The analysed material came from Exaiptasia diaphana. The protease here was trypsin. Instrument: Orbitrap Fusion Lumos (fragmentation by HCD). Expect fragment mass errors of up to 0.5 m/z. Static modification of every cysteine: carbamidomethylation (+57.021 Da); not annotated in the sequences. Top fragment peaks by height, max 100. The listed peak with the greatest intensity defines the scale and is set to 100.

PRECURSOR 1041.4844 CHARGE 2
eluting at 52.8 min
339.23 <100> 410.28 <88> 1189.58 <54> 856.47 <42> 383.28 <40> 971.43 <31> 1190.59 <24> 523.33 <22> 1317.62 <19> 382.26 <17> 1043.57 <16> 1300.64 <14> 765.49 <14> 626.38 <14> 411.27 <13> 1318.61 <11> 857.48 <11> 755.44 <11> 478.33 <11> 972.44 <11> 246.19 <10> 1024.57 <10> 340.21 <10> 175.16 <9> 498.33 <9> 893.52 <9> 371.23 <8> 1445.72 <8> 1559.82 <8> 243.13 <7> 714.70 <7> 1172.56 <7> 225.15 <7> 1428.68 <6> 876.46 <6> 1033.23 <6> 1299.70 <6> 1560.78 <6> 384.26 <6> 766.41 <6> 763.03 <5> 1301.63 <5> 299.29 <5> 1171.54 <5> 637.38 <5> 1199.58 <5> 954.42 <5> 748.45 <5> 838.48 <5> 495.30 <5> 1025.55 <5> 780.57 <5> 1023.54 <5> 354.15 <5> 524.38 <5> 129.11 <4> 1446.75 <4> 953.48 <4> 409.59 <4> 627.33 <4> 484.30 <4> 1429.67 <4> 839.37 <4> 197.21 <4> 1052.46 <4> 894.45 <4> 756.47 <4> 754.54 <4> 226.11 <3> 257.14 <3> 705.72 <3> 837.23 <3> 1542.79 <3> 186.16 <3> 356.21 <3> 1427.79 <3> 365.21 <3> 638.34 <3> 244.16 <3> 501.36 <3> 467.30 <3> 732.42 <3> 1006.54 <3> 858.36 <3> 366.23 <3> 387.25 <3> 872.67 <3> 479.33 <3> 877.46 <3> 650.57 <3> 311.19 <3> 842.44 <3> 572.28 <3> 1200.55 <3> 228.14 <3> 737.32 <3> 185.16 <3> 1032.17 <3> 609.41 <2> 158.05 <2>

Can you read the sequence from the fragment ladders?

At charge 2+, a precursor m/z of 1041.4844 gives a neutral mass of 2080.954 Da.

y series, C-terminal end first, starting from the mass of water plus a proton (19.018):
y1 175.16: +156.14 = R
y2 246.19: +71.03 = A
y3 383.28: +137.09 = H
y4 498.33: +115.05 = D
y5 626.38: +128.05 = K/Q
y6 755.44: +129.06 = E
y7 856.47: +101.03 = T
y8 971.43: +114.96 = D
y10 1189.58: +218.15 = tentatively A + F, or A + M(+15.99), or M + S, order unknown
y11 1317.62: +128.04 = K/Q
y12 1445.72: +128.10 = K/Q
y13 1559.82: +114.10 = N
MH+ - last y ion: 522.14 = residues not identified by this step

b ladder, read from the N-terminal end, beginning with a proton (1.007):
b2 225.15: +224.14 = tentatively H + S, order unknown
b3 339.23: +114.08 = N
b4 410.28: +71.05 = A
b5 523.33: +113.05 = L/I
b6 637.38: +114.05 = N
b7 765.49: +128.11 = K/Q
b8 893.52: +128.03 = K/Q

The steps fix [gap 224.14]NALN(K/Q)(K/Q)[gap 218.15]DTE(K/Q)DHAR, where a mass stands for residues that they leave open. Read L as L or I.

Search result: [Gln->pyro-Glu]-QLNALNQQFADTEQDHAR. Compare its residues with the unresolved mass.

[Gln->pyro-Glu]-QL accounts for the 224.14 gap (calc. 224.116).
FA accounts for the 218.15 gap (calc. 218.106).
The whole peptide comes to 2080.956 Da, against 2080.954 measured.

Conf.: confident
Fragment annotation:
339.23,b3
410.28,b4
1189.58,y10
856.47,y7
383.28,y3
971.43,y8
1190.59,y10 iso1
523.33,b5
1317.62,y11
382.26,a4
1300.64,y11-NH3
765.49,b7
626.38,y5
411.27,b4 iso1
1318.61,y11 iso1
857.48,y7 iso1
755.44,y6
972.44,y8 iso1
246.19,y2
1024.57,y9-H2O
175.16,y1
498.33,y4
893.52,b8
1445.72,y12
1559.82,y13
1172.56,y10-NH3
225.15,b2
876.46,b8-NH3
1560.78,y13 iso1
384.26,y3 iso1
766.41,b7 iso1
1301.63,y11-NH3 iso1
1171.54,y10-H2O
637.38,b6
954.42,y8-NH3
748.45,b7-NH3
838.48,y7-H2O
495.30,a5
1023.54,b9-NH3
524.38,b5 iso1
1446.75,y12 iso1
953.48,y8-H2O
627.33,y5 iso1
197.21,a2
894.45,b8 iso1
756.47,y6 iso1
1542.79,y13-NH3
365.21,y3-H2O
877.46,b8-NH3 iso1
311.19,a3
228.14,y2-H2O
158.05,y1-NH3